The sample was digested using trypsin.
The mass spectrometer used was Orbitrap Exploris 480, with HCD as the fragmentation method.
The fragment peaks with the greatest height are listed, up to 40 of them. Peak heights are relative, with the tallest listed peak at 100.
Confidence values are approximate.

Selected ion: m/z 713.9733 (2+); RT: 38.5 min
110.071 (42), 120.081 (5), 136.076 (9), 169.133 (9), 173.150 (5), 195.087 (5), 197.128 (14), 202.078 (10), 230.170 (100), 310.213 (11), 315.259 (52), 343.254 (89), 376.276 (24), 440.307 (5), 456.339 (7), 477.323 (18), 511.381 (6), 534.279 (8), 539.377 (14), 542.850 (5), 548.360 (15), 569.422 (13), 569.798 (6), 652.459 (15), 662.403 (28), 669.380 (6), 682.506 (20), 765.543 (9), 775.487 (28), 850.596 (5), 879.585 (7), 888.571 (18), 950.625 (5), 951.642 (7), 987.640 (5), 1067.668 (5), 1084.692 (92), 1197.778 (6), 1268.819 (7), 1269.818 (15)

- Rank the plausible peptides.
  1. [TMT6plex]-LPVILNATK[TMT6plex] (confidence 99%)

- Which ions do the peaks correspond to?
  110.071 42 ?
120.081 5 ?
136.076 9 ?
169.133 9 PV-CO internal
173.150 5 ?
195.087 5 ?
197.128 14 PV internal
202.078 10 ?
230.170 100 tag ion
310.213 11 PVI internal
315.259 52 a1
343.254 89 b1
376.276 24 y1
440.307 5 b2
456.339 7 ?
477.323 18 y2
511.381 6 a3
534.279 8 ?
539.377 14 b3
542.850 5 y8(2+)
548.360 15 y3
569.422 13 ?
569.798 6 ?
652.459 15 b4
662.403 28 y4
669.380 6 ?
682.506 20 ?
765.543 9 b5
775.487 28 y5
850.596 5 ?
879.585 7 b6
888.571 18 y6
950.625 5 b7
951.642 7 ?
987.640 5 y7
1067.668 5 y8-NH3
1084.692 92 y8
1197.778 6 ?
1268.819 7 ?
1269.818 15 ?

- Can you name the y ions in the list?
  y1, y2, y3, y4, y5, y6, y7 and y8.

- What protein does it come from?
  4-alpha-glucanotransferase (AOB46_17015, A0A0N0ZV81, Chryseobacterium indologenes), residues 701 to 709 (shared; other genes: 2).

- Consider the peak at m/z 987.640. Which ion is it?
  The peak at m/z 987.640 is the ion y7, which here means the last 7 residues (VILNATK), charge 1+.